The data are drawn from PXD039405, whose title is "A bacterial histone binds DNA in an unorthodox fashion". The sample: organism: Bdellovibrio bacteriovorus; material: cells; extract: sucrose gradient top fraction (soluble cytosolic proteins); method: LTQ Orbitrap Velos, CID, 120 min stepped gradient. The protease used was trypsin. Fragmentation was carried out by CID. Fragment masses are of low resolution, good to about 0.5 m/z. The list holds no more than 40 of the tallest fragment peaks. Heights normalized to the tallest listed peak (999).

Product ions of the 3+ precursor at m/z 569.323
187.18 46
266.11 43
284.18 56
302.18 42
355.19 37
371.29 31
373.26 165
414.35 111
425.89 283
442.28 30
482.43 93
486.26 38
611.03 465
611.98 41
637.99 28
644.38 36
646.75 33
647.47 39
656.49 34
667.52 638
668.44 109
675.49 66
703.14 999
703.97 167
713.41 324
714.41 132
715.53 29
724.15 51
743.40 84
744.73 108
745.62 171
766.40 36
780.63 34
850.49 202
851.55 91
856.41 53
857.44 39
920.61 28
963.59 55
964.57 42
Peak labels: 414.35 (y(4)), 656.49 (y(6) +LE), 713.41 (y(7) +G), 850.49 (y(8) +H), 425.89 (y(8)^2), 963.59 (y(9) +I), 482.43 (y(9)^2), 611.03 (y(12)^2 +SAV), 667.52 (y(13)^2 +I), 703.14 (y(14)^2 +A), 302.18 (b(2) +DK(cm)), 373.26 (b(3) +A), 187.18 (b(3)^2), 486.26 (b(4) +I), 644.38 (b(6) +SA), 743.40 (b(7) +V), 856.41 (b(8) +I), 675.49 (b(13)^2), 724.15 (b(14)^2 +P), 780.63 (b(15)^2 +I), 637.99 (b(12)-H2O^2), 714.41 (y(7) isotope), 851.55 (y(8) isotope), 964.57 (y(9) isotope)
Putative peptide: DK(cm)AISAVIHGLEGPIK
Assignment confidence: more likely than not, 75%
Not ruled out: anything else [less likely, 25%]